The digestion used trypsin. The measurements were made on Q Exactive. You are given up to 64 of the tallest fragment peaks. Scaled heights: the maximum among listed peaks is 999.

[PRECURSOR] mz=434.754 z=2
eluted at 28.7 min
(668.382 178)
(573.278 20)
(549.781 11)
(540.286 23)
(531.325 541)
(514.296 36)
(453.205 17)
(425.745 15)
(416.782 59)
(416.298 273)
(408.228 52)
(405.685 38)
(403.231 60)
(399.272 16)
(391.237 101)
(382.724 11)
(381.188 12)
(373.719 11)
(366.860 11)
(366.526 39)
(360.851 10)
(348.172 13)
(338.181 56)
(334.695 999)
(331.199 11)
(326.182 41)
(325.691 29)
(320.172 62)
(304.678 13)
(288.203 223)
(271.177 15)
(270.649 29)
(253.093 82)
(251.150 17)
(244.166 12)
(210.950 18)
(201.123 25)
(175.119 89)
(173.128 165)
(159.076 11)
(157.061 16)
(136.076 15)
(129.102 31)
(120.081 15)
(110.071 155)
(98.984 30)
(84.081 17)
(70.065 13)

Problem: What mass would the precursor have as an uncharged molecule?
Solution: Using (m/z − 1.00728) × 2, the mass is 867.493 Da.

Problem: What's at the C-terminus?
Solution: R (arginine).

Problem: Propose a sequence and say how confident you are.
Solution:
* SLHDKLR, 99%

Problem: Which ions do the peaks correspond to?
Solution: y1 175.119, y2 288.203, y3 416.298, y4 531.325, y5 668.382, y5^2 334.695, y6^2 391.237, b2 201.123, b3 338.181, b4 453.205, y2-NH3 271.177, y3-NH3 399.272, y4-NH3 514.296, y5-H2O^2 325.691, y5-NH3^2 326.182, y6-NH3^2 382.724, b3-H2O 320.172, a2 173.128, parent-H2O^2 425.745, int LH 251.150, int HD 253.093, int HDK 381.188, Imm-K-NH3 84.081, Imm-H 110.071

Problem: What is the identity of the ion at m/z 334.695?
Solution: That peak, m/z 334.695, is y5^2: the last 5 residues (HDKLR), charge 2+.

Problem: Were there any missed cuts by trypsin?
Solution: After K5; 1 in total.

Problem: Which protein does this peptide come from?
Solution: Periostin (Postn, Q62009), residues 500 to 506.